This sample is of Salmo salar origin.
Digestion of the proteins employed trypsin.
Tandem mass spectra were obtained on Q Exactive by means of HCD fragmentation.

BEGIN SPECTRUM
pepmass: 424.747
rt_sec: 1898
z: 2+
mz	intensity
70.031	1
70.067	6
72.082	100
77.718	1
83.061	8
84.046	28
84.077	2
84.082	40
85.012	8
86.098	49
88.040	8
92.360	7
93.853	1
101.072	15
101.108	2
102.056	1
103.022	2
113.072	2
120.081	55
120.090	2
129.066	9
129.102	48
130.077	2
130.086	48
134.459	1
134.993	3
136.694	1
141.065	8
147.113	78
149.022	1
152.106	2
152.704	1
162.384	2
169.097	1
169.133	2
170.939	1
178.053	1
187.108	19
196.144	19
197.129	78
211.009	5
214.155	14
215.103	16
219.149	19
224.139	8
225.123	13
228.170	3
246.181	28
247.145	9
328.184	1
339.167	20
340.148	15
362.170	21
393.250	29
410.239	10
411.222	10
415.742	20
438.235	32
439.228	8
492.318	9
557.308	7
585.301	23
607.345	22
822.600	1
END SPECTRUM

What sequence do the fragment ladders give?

The precursor m/z of 424.747 at charge 2+ translates to a neutral mass of 847.479 Da.

y series, reading in from the C-terminus, initial value water plus a proton (19.018):
y1 147.113: +128.095 = K
y2 246.181: +99.068 = V
y3 393.250: +147.069 = F
y4 492.318: +99.068 = V
y5 607.345: +115.027 = D
Whole peptide (MH+) minus the last y ion: 241.14 = a mass that would fit L/I + Q

That gives [241.14 Da]DVFVK; these steps do not settle the rest.

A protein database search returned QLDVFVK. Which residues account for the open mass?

241.14 = QL (calculated 241.143)
The peptide's calculated mass is 847.480 Da.

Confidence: 99%
Peak annotations:
147.113  y1
246.181  y2
393.250  y3
492.318  y4
607.345  y5
129.102  y1-H2O
130.086  y1-NH3
228.170  y2-H2O
224.139  b2-H2O
225.123  b2-NH3
339.167  b3-H2O
340.148  b3-NH3
438.235  b4-H2O
585.301  b5-H2O
101.072  a1
214.155  a2
415.742  precursor-H2O++
187.108  int DV-CO
215.103  int DV
219.149  int VF-CO
247.145  int VF
362.170  int DVF
72.082  imm V
84.046  imm Q-NH3
84.082  imm K-NH3
86.098  imm L/I
88.040  imm D
101.108  imm K
120.081  imm F